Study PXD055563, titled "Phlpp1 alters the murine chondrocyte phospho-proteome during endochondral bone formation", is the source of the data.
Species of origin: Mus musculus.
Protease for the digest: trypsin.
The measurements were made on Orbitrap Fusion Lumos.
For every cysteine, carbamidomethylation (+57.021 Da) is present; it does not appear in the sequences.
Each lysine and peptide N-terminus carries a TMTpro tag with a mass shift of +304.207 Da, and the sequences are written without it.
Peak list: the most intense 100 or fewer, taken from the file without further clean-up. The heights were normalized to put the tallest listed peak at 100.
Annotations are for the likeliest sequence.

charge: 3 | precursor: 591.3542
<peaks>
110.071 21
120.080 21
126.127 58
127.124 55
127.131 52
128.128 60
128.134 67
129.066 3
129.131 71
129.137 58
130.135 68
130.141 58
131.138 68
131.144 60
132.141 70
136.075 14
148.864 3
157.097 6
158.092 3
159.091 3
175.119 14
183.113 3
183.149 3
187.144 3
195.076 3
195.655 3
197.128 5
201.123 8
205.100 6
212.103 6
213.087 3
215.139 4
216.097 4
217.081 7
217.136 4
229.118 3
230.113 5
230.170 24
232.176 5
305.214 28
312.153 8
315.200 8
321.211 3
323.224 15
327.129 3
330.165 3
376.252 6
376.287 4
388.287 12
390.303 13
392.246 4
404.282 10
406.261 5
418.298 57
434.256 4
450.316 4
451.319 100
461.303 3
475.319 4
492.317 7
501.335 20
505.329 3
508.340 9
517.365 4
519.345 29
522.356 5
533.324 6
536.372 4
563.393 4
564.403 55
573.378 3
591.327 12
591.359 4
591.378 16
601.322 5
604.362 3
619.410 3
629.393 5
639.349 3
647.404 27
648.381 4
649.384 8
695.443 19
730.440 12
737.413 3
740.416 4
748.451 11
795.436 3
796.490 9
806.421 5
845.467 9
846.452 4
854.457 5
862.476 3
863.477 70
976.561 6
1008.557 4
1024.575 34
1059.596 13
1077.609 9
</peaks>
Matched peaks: [(451.319, "y1 +K"), (564.403, "y2 +L"), (695.443, "y3 +M"), (796.490, "y4 +T"), (418.298, "b1 +I"), (519.345, "b2 +T"), (647.404, "b3 +Q"), (748.451, "b4 +T"), (863.477, "b5 +D"), (976.561, "b6 +L"), (1077.609, "b7 +T"), (501.335, "b2-H2O"), (629.393, "b3-H2O"), (730.440, "b4-H2O"), (845.467, "b5-H2O"), (846.452, "b5-NH3"), (1059.596, "b7-H2O"), (390.303, "a1"), (619.410, "a3"), (187.144, "internal LT-CO"), (197.128, "internal LT-H2O"), (201.123, "internal DL-CO"), (212.103, "internal TQ-H2O"), (215.139, "internal LT"), (217.081, "internal TD"), (229.118, "internal DL"), (230.113, "internal TQ"), (312.153, "internal TDL-H2O"), (330.165, "internal TDL"), (305.214, "whole tag"), (126.127, "reporter"), (127.124, "reporter"), (127.131, "reporter"), (128.128, "reporter"), (128.134, "reporter"), (129.131, "reporter"), (129.137, "reporter"), (130.135, "reporter"), (130.141, "reporter"), (131.138, "reporter"), (131.144, "reporter"), (132.141, "reporter")]
Peptide: ITQTDLTMLK
Confidence: firm, 99%
Modified residues: only the fixed ones; Elemental formula: C66[13C]14H140N14[15N]4O23S; Theoretical neutral mass: 1771.0411 Da; Matched intensity: 77%; Protein match: Serine/threonine-protein kinase tousled-like 1 (Tlk1, Q8C0V0); Residues: 211-220; Organism: Mus musculus; Precursor neutral mass: 1771.041 Da; Stretches of unproven order: none